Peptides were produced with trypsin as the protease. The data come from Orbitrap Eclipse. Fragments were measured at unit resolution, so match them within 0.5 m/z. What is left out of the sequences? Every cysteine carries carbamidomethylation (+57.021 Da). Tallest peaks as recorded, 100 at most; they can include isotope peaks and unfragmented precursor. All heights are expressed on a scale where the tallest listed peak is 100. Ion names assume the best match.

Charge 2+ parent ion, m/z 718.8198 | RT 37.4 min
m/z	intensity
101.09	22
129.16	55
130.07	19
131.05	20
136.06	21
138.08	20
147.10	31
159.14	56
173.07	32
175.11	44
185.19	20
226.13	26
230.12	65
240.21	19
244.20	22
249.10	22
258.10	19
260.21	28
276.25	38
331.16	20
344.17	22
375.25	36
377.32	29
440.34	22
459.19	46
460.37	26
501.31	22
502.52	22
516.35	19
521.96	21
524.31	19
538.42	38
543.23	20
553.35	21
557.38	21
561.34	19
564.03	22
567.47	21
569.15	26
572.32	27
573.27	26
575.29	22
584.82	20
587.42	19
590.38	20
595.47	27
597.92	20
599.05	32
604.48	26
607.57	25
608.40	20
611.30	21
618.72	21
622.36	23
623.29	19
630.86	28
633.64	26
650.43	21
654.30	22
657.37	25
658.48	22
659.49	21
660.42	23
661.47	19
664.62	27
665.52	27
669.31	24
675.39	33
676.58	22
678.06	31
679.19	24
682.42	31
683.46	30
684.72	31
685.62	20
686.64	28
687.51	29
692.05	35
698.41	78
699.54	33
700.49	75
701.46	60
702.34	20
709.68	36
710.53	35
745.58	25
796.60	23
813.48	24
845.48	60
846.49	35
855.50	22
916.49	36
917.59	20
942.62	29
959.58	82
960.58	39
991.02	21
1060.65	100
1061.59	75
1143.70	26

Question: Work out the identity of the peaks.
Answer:
| m/z | ion |
|---|---|
| 175.11 | y(1) |
| 276.25 | y(2) |
| 375.25 | y(3) |
| 538.42 | y(4) |
| 698.41 | y(5) |
| 845.48 | y(6) |
| 959.58 | y(7) |
| 1060.65 | y(8) |
| 604.48 | y(9)++ |
| 675.39 | y(11)++ |
| 159.14 | b(2) |
| 230.12 | b(3) |
| 377.32 | b(4) |
| 575.29 | b(6)-NH3 |
| 709.68 | precursor-H2O++ |
| 136.06 | immonium Y |
| 699.54 | y(5) iso1 |
| 846.49 | y(6) iso1 |
| 960.58 | y(7) iso1 |
| 1061.59 | y(8) iso1 |

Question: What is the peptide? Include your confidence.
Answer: SAAM(ox)TNFCYVTR
Est. probability: 0.99
Other contenders: nothing close

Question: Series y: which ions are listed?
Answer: y1, y2, y3, y4, y5, y6, y7, y8, y9 and y11.

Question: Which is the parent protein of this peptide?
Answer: 50S ribosomal protein L33, putative (TGME49_308930, A0A125YRM7), residues 22 to 33.

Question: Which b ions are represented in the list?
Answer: b2, b3 and b4.